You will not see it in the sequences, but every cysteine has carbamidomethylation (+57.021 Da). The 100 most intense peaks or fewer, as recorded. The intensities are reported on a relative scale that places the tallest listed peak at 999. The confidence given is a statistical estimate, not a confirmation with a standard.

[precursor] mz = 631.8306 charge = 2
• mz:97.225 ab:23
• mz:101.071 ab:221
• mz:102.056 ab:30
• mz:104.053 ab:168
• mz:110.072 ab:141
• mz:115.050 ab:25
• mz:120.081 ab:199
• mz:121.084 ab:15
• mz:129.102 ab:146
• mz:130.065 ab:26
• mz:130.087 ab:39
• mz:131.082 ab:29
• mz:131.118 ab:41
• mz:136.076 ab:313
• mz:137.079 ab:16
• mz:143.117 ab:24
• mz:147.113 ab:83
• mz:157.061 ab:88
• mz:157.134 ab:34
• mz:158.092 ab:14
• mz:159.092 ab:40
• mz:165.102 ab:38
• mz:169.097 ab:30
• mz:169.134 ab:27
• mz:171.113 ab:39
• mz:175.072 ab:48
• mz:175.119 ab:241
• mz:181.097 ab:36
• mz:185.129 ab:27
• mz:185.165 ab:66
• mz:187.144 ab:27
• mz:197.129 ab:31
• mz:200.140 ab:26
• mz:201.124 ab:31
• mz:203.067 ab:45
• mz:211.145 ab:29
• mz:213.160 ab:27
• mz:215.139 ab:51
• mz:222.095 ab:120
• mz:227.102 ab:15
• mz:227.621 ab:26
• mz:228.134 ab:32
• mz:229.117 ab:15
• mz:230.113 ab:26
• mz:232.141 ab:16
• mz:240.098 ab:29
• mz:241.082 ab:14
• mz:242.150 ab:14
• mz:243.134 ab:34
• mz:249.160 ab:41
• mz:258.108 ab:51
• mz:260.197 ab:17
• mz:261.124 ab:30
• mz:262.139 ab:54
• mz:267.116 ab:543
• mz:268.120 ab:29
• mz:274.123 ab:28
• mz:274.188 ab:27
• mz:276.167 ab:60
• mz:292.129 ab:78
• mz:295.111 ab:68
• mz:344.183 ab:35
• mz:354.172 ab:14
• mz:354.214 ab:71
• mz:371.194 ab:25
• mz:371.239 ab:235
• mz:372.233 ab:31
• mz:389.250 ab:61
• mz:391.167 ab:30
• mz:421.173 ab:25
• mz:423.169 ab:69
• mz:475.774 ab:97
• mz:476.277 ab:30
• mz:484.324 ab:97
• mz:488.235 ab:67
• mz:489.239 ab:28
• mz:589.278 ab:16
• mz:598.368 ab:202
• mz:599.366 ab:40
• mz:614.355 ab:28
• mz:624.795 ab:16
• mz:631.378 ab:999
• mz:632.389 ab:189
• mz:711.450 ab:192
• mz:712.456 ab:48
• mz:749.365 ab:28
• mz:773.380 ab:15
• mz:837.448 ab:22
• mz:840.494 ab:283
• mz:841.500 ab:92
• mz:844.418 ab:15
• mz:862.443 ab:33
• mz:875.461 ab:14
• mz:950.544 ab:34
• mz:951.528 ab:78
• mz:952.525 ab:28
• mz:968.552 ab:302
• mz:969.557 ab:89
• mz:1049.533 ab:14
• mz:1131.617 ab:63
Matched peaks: 267.116 a(2), 136.076 imm. Y, 968.552 y(8), 840.494 y(7), 175.119 y(1), 371.239 y(3), 101.071 imm. Q, 598.368 y(5), 711.450 y(6), 104.053 imm. M, 475.774 y(8)-H2O^2+, 484.324 y(4), 841.500 y(7) iso1, 969.557 y(8) iso1, 951.528 y(8)-NH3, 292.129 int YQ, 354.214 y(3)-NH3, 423.169 b(3), 295.111 b(2), 1131.617 y(9), 258.108 int QE, 215.139 int EL-CO, 712.456 y(6) iso1, 599.366 y(5) iso1, 950.544 y(8)-H2O, 243.134 int EL, 228.134 int LN, 197.129 int PV, 476.277 y(8)-H2O^2+ iso1, 102.056 imm. E, 268.120 a(2) iso1, 211.145 int LP, 240.098 int QE-H2O, 952.525 y(8)-NH3 iso1, 169.134 int PV-CO, 274.188 y(2), 200.140 int LN-CO, 230.113 int QE-CO, 421.173 int YQE, 371.194 int QEL, 137.079 imm. Y iso1, 158.092 y(1)-NH3
Putative IDs:
* MYQELNLPVR [0.99]
Error: -1.8 ppm
Bonds covered: 9 of 9
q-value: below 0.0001
Protein: Ornithine cyclodeaminase/mu-crystallin family protein (MXAN_7058, Q1CWQ2)
Location: 170-179
Taxon: Myxococcus xanthus
Observed mass: 1261.647 Da
Residues the ladder does not order: none

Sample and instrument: The sample was prepared from Myxococcus xanthus DK 1622. Sample conditions: strain: DK1622 derivative. Cleavage enzyme: trypsin. The data come from Q Exactive.